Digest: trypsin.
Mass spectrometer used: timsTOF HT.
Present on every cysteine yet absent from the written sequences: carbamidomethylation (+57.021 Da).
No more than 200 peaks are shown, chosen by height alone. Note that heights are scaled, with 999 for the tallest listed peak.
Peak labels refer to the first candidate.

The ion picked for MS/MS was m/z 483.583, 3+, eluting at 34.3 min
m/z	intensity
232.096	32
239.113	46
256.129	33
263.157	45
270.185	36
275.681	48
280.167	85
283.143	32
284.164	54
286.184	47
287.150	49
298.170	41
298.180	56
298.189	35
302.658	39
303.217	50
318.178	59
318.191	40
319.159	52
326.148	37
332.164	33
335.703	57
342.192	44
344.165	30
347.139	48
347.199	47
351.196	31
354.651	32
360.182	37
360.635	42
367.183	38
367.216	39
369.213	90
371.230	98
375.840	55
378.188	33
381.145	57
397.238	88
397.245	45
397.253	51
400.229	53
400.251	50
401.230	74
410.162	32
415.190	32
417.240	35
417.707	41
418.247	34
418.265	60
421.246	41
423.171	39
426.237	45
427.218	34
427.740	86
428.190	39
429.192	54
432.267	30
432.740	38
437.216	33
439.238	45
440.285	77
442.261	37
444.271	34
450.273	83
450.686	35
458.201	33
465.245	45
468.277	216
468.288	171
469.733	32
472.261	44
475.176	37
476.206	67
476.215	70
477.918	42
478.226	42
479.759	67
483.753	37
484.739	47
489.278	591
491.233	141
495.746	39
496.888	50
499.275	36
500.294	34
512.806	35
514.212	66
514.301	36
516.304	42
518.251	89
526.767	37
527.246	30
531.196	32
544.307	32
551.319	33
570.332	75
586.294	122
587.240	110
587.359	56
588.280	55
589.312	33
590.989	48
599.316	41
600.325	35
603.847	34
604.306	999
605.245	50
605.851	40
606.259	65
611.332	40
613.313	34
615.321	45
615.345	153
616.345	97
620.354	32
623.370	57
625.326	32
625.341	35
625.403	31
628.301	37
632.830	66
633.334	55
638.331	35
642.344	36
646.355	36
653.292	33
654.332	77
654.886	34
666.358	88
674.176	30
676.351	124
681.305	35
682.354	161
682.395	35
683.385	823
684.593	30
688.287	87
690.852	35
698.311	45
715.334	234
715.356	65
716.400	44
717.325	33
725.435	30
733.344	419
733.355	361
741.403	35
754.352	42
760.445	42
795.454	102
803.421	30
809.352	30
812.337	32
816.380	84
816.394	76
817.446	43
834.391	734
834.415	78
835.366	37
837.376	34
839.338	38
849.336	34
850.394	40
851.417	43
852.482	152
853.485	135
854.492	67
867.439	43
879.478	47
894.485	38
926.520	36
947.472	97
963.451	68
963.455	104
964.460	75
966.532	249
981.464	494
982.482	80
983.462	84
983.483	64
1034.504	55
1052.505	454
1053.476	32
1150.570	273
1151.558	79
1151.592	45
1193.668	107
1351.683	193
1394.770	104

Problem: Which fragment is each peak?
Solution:
* 303.217 = y2 +RK
* 489.278 = y4 +GE
* 604.306 = y5 +D
* 302.658 = y5++
* 733.344 = y6 +E
* 367.183 = y6++
* 834.391 = y7 +T
* 417.707 = y7++
* 981.464 = y8 +F
* 491.233 = y8++
* 1052.505 = y9 +A
* 1151.558 = y10 +V
* 632.830 = y11++ +I
* 1351.683 = y12 +S
* 676.351 = y12++
* 298.180 = b3 +PSI
* 397.245 = b4 +V
* 468.277 = b5 +A
* 615.345 = b6 +F
* 716.400 = b7 +T
* 286.184 = y2-NH3
* 472.261 = y4-NH3
* 586.294 = y5-H2O
* 715.334 = y6-H2O
* 816.380 = y7-H2O
* 963.455 = y8-H2O
* 1034.504 = y9-H2O
* 518.251 = y9-NH3++
* 280.167 = b3-H2O
* 450.273 = b5-H2O
* 270.185 = a3
* 440.285 = a5
* 587.359 = a6
* 477.918 = prec-NH3+++
* 371.230 = int SIVA
* 458.201 = int DGER
* 616.345 = b6 M+1
* 633.334 = y11++ M+1
* 964.460 = y8-H2O M+1

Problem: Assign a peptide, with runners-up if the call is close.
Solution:
  PSIVAFTEDGERK | 99%

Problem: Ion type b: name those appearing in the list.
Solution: b3, b4, b5, b6 and b7.

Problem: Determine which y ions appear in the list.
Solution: y2, y4, y5, y6, y7, y8, y9, y10, y11 and y12.

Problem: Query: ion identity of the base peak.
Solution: The m/z 604.306 peak is y5, meaning the last 5 residues (DGERK), charge 1+.